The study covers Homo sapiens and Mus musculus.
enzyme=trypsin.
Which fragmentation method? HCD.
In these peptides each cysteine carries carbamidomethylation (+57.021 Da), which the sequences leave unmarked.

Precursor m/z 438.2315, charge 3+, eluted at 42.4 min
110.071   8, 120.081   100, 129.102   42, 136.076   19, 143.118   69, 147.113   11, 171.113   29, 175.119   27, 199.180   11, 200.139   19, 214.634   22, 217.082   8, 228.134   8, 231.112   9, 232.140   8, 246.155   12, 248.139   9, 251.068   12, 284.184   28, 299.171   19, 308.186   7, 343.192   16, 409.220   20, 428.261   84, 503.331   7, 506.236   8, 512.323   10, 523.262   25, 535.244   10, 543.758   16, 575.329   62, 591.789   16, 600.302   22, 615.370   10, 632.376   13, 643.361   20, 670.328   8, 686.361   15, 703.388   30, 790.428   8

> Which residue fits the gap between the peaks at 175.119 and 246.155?
The two peaks differ by 71.036; this matches alanine (A), residue mass 71.037.

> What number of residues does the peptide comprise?
It has 10 residues.

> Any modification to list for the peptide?
No, none.

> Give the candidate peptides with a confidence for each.
LIREMFNYAR
Conf.: high, 99%

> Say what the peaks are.
y1 = 175.119; y2 = 246.155; y3 = 409.220; y4 = 523.262; y5 = 670.328; y8(2+) = 543.758; y9(2+) = 600.302; b4 = 512.323; b5 = 643.361; b6 = 790.428; y4-NH3 = 506.236; y8-NH3(2+) = 535.244; y9-NH3(2+) = 591.789; a2 = 199.180; imm. F = 120.081; imm. Y = 136.076

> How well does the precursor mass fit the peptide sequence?
By calculation the m/z is 438.2325, which means an error of -2.4 ppm.

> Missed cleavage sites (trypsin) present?
The missed-cleavage count is 1, with no cut after R3.

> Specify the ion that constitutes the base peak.
The peak at m/z 120.081 is imm. F: the immonium ion of phenylalanine.